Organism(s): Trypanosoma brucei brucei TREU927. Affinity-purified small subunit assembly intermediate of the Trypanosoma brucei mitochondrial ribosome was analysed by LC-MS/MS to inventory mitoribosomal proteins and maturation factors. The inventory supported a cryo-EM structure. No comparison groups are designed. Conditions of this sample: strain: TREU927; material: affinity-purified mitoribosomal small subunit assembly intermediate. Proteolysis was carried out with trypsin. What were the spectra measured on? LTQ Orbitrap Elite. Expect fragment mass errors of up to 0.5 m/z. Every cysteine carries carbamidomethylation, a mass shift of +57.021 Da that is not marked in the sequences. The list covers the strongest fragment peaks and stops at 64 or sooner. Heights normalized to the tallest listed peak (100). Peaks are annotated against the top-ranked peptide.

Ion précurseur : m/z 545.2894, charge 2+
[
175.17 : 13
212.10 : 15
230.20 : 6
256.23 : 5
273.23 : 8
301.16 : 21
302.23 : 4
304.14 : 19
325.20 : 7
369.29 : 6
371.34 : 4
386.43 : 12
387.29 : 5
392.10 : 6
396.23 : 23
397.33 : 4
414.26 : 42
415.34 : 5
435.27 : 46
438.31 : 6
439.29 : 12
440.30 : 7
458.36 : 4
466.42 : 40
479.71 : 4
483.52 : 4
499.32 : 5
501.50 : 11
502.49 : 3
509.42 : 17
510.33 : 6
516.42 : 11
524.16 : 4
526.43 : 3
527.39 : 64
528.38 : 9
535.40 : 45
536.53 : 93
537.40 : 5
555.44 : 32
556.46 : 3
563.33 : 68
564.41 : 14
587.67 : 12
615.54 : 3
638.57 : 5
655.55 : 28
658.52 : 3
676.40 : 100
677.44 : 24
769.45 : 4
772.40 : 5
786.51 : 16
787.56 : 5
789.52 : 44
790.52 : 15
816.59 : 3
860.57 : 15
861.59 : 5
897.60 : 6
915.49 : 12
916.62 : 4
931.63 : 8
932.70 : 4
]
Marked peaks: 175.17 [y1]; 304.14 [y2]; 435.27 [y3]; 563.33 [y4]; 676.40 [y5]; 789.52 [y6]; 860.57 [y7]; 931.63 [y8]; 466.42 [y8^2]; 230.20 [b3]; 301.16 [b4]; 414.26 [b5]; 527.39 [b6]; 655.55 [b7]; 786.51 [b8]; 915.49 [b9]; 772.40 [y6-NH3]; 212.10 [b3-H2O]; 396.23 [b5-H2O]; 509.42 [b6-H2O]; 769.45 [b8-NH3]; 897.60 [b9-H2O]; 273.23 [a4]; 536.53 [p-H2O^2]; 397.33 [b5-H2O+i]; 415.34 [b5+i]; 510.33 [b6-H2O+i]; 528.38 [b6+i]; 564.41 [y4+i]; 677.44 [y5+i]; 787.56 [b8+i]; 790.52 [y6+i]; 861.59 [y7+i]; 916.62 [b9+i]; 932.70 [y8+i]
Possible peptides:
  ASAALLQMER: near certain
Theoretical neutral mass: 1088.5648 Da | Share of listed intensity explained: 78% | Backbone bonds with an ion: 8 of 9 | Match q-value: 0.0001 | From protein: Uncharacterized protein (Tb08.5H5.160, Q57UK9) | Position in protein: 145-154 | Observed mass: 1088.564 Da | Order not fixed by the main ion series: A1-S2